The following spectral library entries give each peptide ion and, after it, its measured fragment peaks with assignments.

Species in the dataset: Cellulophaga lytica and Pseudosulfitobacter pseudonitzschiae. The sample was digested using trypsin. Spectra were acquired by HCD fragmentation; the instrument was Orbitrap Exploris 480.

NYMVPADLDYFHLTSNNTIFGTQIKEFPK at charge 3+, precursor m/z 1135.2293
(104.053,17) "immonium M"
(126.176,2)
(136.076,7) "immonium Y"
(141.102,3)
(147.114,2) "y1"
(160.977,3)
(161.016,3)
(161.034,4)
(161.088,3)
(203.122,3)
(233.093,2)
(244.166,6) "y2"
(250.119,34) "a2"
(250.150,3)
(261.088,2) "b2-NH3"
(272.177,2)
(278.114,64) "b2"
(278.153,2)
(284.126,3) "int(PAD)"
(295.110,3) "int(YM)"
(300.171,3)
(381.160,7) "a3"
(391.144,3) "b3-H2O"
(391.235,5) "y3"
(392.129,5) "b3-NH3"
(397.208,2) "int(PADL)"
(409.154,100) "b3"
(409.224,3)
(415.199,3)
(480.228,4) "a4"
(491.195,3) "b4-NH3"
(494.239,2)
(508.224,14) "b4"
(512.237,5) "int(PADLD)"
(520.279,5) "y4"
(597.829,3) "y10²⁺"
(621.282,2)
(648.374,5) "y5"
(761.456,3) "y6"
(767.319,2)
(786.376,4)
(795.365,3)
(822.366,5)
(880.390,2)
(951.492,3)
(959.419,7)
(960.455,5)
(961.150,2)
(966.156,10)
(999.190,3)
(1029.517,2)
(1038.035,3) "y18²⁺"
(1044.499,2)
(1047.594,7) "y9"
(1048.567,3)
(1072.509,9)
(1112.083,3)
(1112.567,2)
(1113.557,3)
(1117.541,2)
(1144.542,2)
(1173.570,3)
(1193.107,6) "y20²⁺"
(1194.646,13) "y10"
(1202.133,5)
(1242.576,2)
(1243.597,4)
(1245.130,2)
(1250.621,3) "y21²⁺"
(1251.137,4)
(1253.619,5)
(1307.174,6) "y22²⁺"
(1307.696,8)
(1308.723,2)
(1318.652,2)
(1319.137,2)
(1327.191,12)
(1327.649,15)
(1337.708,2)
(1365.188,4)
(1376.692,2)
(1377.158,2)
(1388.612,6)
(1389.608,11)
(1390.621,13)
(1400.223,3) "y24²⁺"
(1400.704,6)
(1439.730,9) "y25-H2O²⁺"
(1443.254,3)
(1443.706,3)
(1448.734,92) "y25²⁺"
(1489.740,2) "y26-NH3²⁺"
(1498.267,12) "y26²⁺"
(1503.763,2)
(1536.690,4)
(1563.780,5) "y27²⁺"
(1564.297,11)
(1636.860,2) "y14"
(1723.908,3) "y15"
(1824.961,3) "y16"
Certainty: secure, 99%

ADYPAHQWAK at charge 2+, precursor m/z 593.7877
(104.053,5)
(110.071,2) "immonium H"
(127.087,2)
(129.102,34) "y1-H2O"
(130.066,2)
(130.086,9) "y1-NH3"
(136.076,46) "immonium Y"
(141.065,2)
(147.113,18) "y1"
(157.134,3)
(169.097,4)
(175.119,6)
(185.128,5)
(186.123,5)
(187.072,5) "b2"
(187.108,75)
(212.140,2)
(215.103,71)
(218.150,4) "y2"
(219.080,2)
(230.150,7)
(247.075,2)
(260.197,5)
(269.151,2)
(273.135,2)
(314.172,9)
(335.178,3) "y5²⁺"
(341.183,2)
(345.178,3)
(346.145,2)
(350.135,2) "b3"
(360.197,3)
(362.103,2)
(369.188,8)
(380.184,5)
(386.215,33)
(404.231,3) "y3"
(419.223,20) "y7²⁺"
(429.198,17)
(434.216,4)
(439.078,2)
(450.769,2)
(451.270,5)
(461.173,2)
(467.216,2)
(473.294,3)
(492.244,2) "y8-NH3²⁺"
(492.789,2)
(500.754,10) "y8²⁺"
(501.795,10)
(514.276,5)
(515.266,2) "y4-NH3"
(532.292,4) "y4"
(536.810,2)
(537.313,7)
(571.296,18)
(584.855,9)
(585.354,9)
(585.849,2)
(586.367,3)
(611.290,3)
(620.294,3)
(628.317,80)
(669.348,8) "y5"
(691.335,7)
(713.455,6)
(714.461,11)
(716.416,2)
(740.385,8) "y6"
(741.870,3)
(742.345,3)
(759.358,53)
(772.433,13)
(773.435,21)
(783.351,2) "b7"
(797.422,3)
(813.407,3)
(814.415,7)
(824.503,2)
(825.501,3)
(837.438,25) "y7"
(839.457,2)
(842.526,2)
(856.378,2)
(857.357,3)
(874.384,100)
(900.532,3)
(901.535,5)
(910.495,2)
(926.501,4)
(927.498,14)
(955.452,2)
(956.499,2)
(957.547,7)
(973.450,44)
(1000.506,2) "y8"
(1001.521,3)
(1002.573,6)
(1040.594,6)
(1058.592,11)
Certainty: secure, 99%

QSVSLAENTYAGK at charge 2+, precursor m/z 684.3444
(101.071,12) "a1"
(117.062,3)
(126.056,3)
(129.102,17) "y1-H2O"
(130.086,4) "y1-NH3"
(136.076,15) "immonium Y"
(147.113,13) "y1"
(157.134,6) "int(LA-CO)"
(159.113,6)
(170.092,5)
(171.077,8)
(173.128,7) "int(SL-CO)"
(180.078,4)
(185.129,4) "int(LA)"
(186.125,4) "y2-H2O"
(187.107,6) "y2-NH3"
(188.103,11) "a2"
(198.088,19) "b2-H2O"
(199.071,5) "b2-NH3"
(201.124,5) "int(SL)"
(204.134,20) "y2"
(211.145,3)
(216.098,25) "b2"
(244.166,5)
(252.135,7)
(262.119,5)
(270.144,5)
(272.164,2)
(275.172,24) "y3"
(279.146,4)
(280.129,9)
(297.156,25) "b3-H2O"
(298.138,8) "b3-NH3"
(315.167,15) "b3"
(328.169,6)
(341.219,7)
(357.179,8)
(357.250,44)
(366.178,6)
(367.161,30)
(384.188,9) "b4-H2O"
(385.171,22) "b4-NH3"
(402.196,4) "b4"
(416.178,3) "int(AENT)"
(425.176,7)
(429.087,3)
(438.234,18) "y4"
(441.291,3)
(452.251,6)
(456.321,3)
(456.726,3)
(462.232,3)
(479.262,4)
(480.248,14)
(490.196,3)
(497.275,6) "b5-H2O"
(498.260,4) "b5-NH3"
(538.302,4)
(539.285,12) "y5"
(561.233,4)
(568.308,4) "b6-H2O"
(569.295,4) "b6-NH3"
(579.255,6)
(633.249,3)
(635.297,3)
(651.820,3)
(653.326,25) "y6"
(666.336,9)
(667.317,3)
(675.339,99) "precursor-H2O²⁺"
(692.345,3)
(697.349,5) "b7-H2O"
(698.340,3) "b7-NH3"
(764.344,5)
(782.368,40) "y7"
(811.395,4) "b8-H2O"
(835.390,4) "y8-H2O"
(836.381,5) "y8-NH3"
(853.406,100) "y8"
(870.391,4)
(894.435,6)
(907.430,2)
(912.450,5) "b9-H2O"
(913.438,3)
(948.471,3) "y9-H2O"
(966.489,36) "y9"
(1021.479,4)
(1035.519,6) "y10-H2O"
(1036.506,4)
(1053.522,81) "y10"
(1075.508,3) "b10-H2O"
(1094.518,3)
(1140.532,3)
(1146.551,6) "b11-H2O"
(1152.590,32) "y11"
(1184.546,4)
(1203.557,3) "b12-H2O"
(1221.573,3) "b12"
(1239.617,13) "y12"
(1241.584,4)
Certainty: secure, 99%

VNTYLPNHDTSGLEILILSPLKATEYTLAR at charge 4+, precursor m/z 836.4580
(110.071,5) "immonium H"
(129.102,6)
(136.076,10) "immonium Y"
(169.097,12)
(186.124,9) "a2"
(197.092,12) "b2-NH3"
(199.181,8) "int(IL-CO)"
(214.119,48) "b2"
(216.099,6) "int(NT)"
(227.177,9) "int(IL)"
(237.124,5) "int(TY-CO)"
(265.119,9) "int(TY)"
(297.155,10) "b3-H2O"
(315.166,18) "b3"
(339.239,6) "int(PLK)"
(361.151,5) "int(NTY-H2O)"
(379.162,6) "int(NTY)"
(433.211,6)
(460.213,6)
(460.288,6) "y4"
(464.190,5) "int(PNHD)"
(492.249,8) "int(NTYL)"
(526.790,6) "y9²⁺"
(532.757,6)
(589.293,10)
(623.347,12) "y5"
(631.859,43) "y11²⁺"
(641.797,5) "b12-NH3²⁺"
(645.839,5)
(664.808,4)
(675.376,48) "y12²⁺"
(713.334,7)
(721.355,7)
(721.842,12)
(722.918,5) "y13-H2O²⁺"
(731.918,35) "y13²⁺"
(752.395,10) "y6"
(762.358,9) "b14-H2O²⁺"
(762.856,14) "b14-NH3²⁺"
(769.373,4)
(769.865,5)
(771.370,12) "b14²⁺"
(771.862,13)
(778.387,7)
(788.460,44) "y14²⁺"
(807.443,6)
(818.909,5) "b15-H2O²⁺"
(819.400,7) "b15-NH3²⁺"
(827.935,6)
(828.419,8)
(845.004,39) "y15²⁺"
(847.801,9) "y23³⁺"
(853.442,17) "y7"
(874.805,5)
(884.461,4) "b16²⁺"
(885.823,6) "y24³⁺"
(889.147,4)
(901.541,19) "y16²⁺"
(906.493,4)
(912.162,6)
(912.496,26)
(918.169,46) "y25³⁺"
(918.505,100) "y25³⁺ 13C"
(924.476,27) "y8"
(951.422,14)
(955.867,20) "y26³⁺"
(956.194,39) "y26³⁺ 13C"
(966.071,13) "y17²⁺"
(966.569,21) "y17²⁺ 13C"
(1004.558,5)
(1004.879,5)
(1010.218,8) "y27³⁺"
(1010.552,23) "y27³⁺ 13C"
(1010.855,17)
(1011.223,10)
(1038.558,10)
(1038.868,5)
(1043.910,25) "y28³⁺"
(1044.237,62) "y28³⁺ 13C"
(1051.119,5) "y19²⁺"
(1052.575,13) "y9"
(1064.511,10)
(1076.243,12)
(1081.926,11) "y29³⁺"
(1082.255,26) "y29³⁺ 13C"
(1094.636,8) "y20²⁺"
(1145.165,12) "y21²⁺"
(1177.609,5)
(1202.675,11) "y22²⁺"
(1262.712,34) "y11"
(1264.686,7)
(1271.203,7) "y23²⁺"
(1329.614,5)
(1349.745,21) "y12"
(1351.734,4) "b25-H2O²⁺"
(1376.752,12) "y25²⁺"
(1377.256,24) "y25²⁺ 13C"
(1412.705,6)
(1462.845,11) "y13"
(1541.724,5) "b14"
Certainty: secure, 99%

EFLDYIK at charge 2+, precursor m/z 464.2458
(102.055,9) "a1"
(104.053,3)
(120.081,43) "immonium F"
(129.102,29) "y1-H2O"
(130.086,19) "y1-NH3"
(136.076,100) "immonium Y"
(147.113,43) "y1"
(155.918,3)
(166.086,3)
(171.113,3)
(171.150,9)
(172.116,6)
(175.119,3)
(186.092,3)
(201.086,5)
(201.123,5)
(204.135,4)
(217.083,3)
(217.136,15)
(226.119,4)
(226.156,10)
(229.119,9)
(231.085,2)
(231.113,60)
(233.164,3)
(240.132,3)
(242.189,5) "y2-H2O"
(244.166,56)
(245.079,5)
(245.134,4)
(249.124,29) "a2"
(249.161,60)
(251.105,5)
(258.147,6)
(259.110,7) "b2-H2O"
(260.197,24) "y2"
(277.122,3) "b2"
(277.156,12)
(279.096,13)
(281.079,7)
(326.190,6) "y5²⁺"
(334.176,6)
(346.174,4)
(358.217,5)
(361.028,3)
(372.191,7) "b3-H2O"
(376.186,4) "int(FLD)"
(377.220,3)
(383.226,6)
(388.209,6)
(391.235,9)
(392.182,25) "int(LDY)"
(393.180,3)
(407.746,3)
(411.166,5)
(423.262,34) "y3"
(431.086,5)
(438.186,5)
(441.216,6)
(455.191,3)
(478.265,6)
(479.271,14)
(487.219,8) "b4-H2O"
(520.275,4) "y4-H2O"
(538.287,85) "y4"
(573.840,5)
(593.358,4)
(617.360,9)
(633.369,3) "y5-H2O"
(648.369,18)
(649.375,70)
(650.378,91)
(660.413,7)
(730.445,22)
(798.445,6) "y6"
(811.431,3)
(812.441,21)
(813.440,93)
Certainty: secure, 99%